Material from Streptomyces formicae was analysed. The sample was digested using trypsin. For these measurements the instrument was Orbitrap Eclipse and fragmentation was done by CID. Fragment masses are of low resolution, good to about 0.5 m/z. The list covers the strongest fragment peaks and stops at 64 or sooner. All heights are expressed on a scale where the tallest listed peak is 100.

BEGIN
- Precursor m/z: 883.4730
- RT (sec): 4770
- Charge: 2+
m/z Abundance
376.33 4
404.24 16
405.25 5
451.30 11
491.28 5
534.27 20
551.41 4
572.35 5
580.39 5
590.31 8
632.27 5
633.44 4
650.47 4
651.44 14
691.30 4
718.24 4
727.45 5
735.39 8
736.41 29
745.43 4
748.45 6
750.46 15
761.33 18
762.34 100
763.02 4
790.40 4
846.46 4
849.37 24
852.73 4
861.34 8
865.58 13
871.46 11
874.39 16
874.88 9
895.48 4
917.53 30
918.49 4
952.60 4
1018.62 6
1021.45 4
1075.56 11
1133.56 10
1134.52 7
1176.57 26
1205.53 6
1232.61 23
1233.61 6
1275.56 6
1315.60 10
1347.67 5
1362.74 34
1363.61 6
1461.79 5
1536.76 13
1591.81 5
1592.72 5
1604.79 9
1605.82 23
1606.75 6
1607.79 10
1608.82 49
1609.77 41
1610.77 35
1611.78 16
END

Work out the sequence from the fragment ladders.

The precursor is at m/z 883.4730, its charge is 2+, and its neutral mass is 1764.931 Da.

Beginning at water plus a proton (19.018), read the y ions from the C-terminus:
y ion 632.27: +613.25 = residues left unassigned
y ion 745.43: +113.16 = L/I
y ion 846.46: +101.03 = T
y ion 917.53: +71.07 = A
y ion 1133.56: +216.03 = possibly D + T, or E + S
y ion 1232.61: +99.05 = V
y ion 1347.67: +115.06 = D
The gap from the last y ion to the whole peptide (MH+) is 418.27, which corresponds to N with the terminal +304.21

Reading the b ions from the N-terminus, with a proton (1.007) as the start:
b2 534.27: +533.26 = possibly D + N, or Q + T, after taking off the terminal +304.21
b ion 849.37: +315.10 = possibly E + W
b ion 1021.45: +172.08 = possibly A + T, or D + G
b ion 1205.53: +184.08 = possibly A + L/I, or P + S
b ion 1591.81: +386.28 = residues left unassigned
From the final b ion to the full peptide (MH+, water subtracted): 156.12 = R

Given the precursor mass, the b ion at 1205.53 and the y ion at 632.27 break bonds that are 70.85 apart: A

The steps fix [TMTpro]-NDV[216.03]ATLA[386.28]R, where a mass stands for residues that they leave open. Read L as L or I.

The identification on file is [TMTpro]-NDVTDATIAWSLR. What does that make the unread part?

Gap 216.03 -> TD (216.075)
Gap 386.28 -> WSL (386.195)
Peptide mass: 1764.933 Da (calculated).

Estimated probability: 98%
Identified fragments: 534.27 is b2+ | 632.27 is y5+ | 727.45 is y6-H2O+ | 745.43 is y6+ | 846.46 is y7+ | 849.37 is b5+ | 874.39 is p-H2O++ | 917.53 is y8+ | 918.49 is y8+ 13C | 1021.45 is b7+ | 1133.56 is y10+ | 1205.53 is b9+ | 1232.61 is y11+ | 1233.61 is y11+ 13C | 1347.67 is y12+ | 1461.79 is b11-NH3+ | 1591.81 is b12+ | 1592.72 is b12+ 13C